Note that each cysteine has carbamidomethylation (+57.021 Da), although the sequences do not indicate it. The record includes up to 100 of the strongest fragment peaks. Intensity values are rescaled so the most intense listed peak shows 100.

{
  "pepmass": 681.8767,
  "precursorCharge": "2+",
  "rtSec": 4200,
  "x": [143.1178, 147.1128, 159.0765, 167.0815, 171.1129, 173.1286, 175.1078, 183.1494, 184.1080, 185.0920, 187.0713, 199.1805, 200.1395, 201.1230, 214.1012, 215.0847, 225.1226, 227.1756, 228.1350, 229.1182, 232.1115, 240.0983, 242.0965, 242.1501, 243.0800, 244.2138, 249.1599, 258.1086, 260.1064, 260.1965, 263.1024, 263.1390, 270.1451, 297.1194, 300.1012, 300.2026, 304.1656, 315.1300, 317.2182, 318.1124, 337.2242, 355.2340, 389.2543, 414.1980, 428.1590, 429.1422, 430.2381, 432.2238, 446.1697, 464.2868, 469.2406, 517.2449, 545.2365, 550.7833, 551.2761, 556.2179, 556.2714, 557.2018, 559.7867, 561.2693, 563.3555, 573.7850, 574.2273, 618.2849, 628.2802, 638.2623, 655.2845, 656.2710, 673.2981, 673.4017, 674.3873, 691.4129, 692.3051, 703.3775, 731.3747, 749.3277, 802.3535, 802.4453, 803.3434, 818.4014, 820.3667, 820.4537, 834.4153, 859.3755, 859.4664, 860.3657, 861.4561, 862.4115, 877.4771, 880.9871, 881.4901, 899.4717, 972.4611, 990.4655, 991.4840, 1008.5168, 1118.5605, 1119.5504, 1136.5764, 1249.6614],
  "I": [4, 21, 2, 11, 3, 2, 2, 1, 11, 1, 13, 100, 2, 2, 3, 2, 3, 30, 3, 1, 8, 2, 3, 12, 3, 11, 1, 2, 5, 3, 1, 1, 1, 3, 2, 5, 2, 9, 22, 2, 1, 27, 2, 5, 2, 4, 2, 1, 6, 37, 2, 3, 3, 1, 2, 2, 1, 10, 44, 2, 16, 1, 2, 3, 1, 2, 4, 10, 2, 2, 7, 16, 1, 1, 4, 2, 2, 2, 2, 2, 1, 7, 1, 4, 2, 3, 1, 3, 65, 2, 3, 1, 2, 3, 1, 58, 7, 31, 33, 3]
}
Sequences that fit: {"LIQMGEQVFGIK": "99%"}
Chemical formula: C62H103N15O17S | Precursor error: +0.8 ppm | Share of listed intensity explained: 79% | Cleavages seen: 11 of 11 | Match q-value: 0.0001 | Species: Entamoeba histolytica | Stretches of unproven order: none
Fragment matches:
y1 +K: 147.1128
y2 +I: 260.1965
y3 +G: 317.2182
y4 +F: 464.2868
y5 +V: 563.3555
y6 +Q: 691.4129
y7 +E: 820.4537
y8 +G: 877.4771
y9 +M: 1008.5168
y10 +Q: 1136.5764
y11 +I: 1249.6614
b2 +LI: 227.1756
b3 +Q: 355.2340
b8: 899.4717
y6-17: 674.3873
y7-18: 802.4453
y8-18: 859.4664
y8-18(2+): 430.2381
y9-17: 991.4840
y10-18: 1118.5605
y10-17: 1119.5504
y10-18(2+): 559.7867
b3-18: 337.2242
a2: 199.1805
int(GI-28): 143.1178
int(GE-28): 159.0765
int(GI): 171.1129
int(GE): 187.0713
int(QV-28): 200.1395
int(QV): 228.1350
int(QM-28): 232.1115
int(EQ-18): 240.0983
int(IQ): 242.1501
int(EQ): 258.1086
int(QM): 260.1064
int(GEQ-18): 297.1194
int(MGE-18): 300.1012
int(VFG): 304.1656
int(GEQ): 315.1300
int(MGE): 318.1124
int(GEQV): 414.1980
int(QVFG): 432.2238
int(QMGE): 446.1697

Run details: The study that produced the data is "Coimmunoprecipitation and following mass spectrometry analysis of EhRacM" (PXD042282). Sample: Entamoeba histolytica HM-1:IMSS. Sample conditions: strain: HM-1:IMSS; material: trophozoites; genotype: empty vector (pEhEx-HA mock); treatment: DSP crosslinking; medium: BIS medium; extract: anti-HA co-immunoprecipitation eluate. Enzyme: trypsin. Analysis was carried out on Orbitrap Fusion Lumos.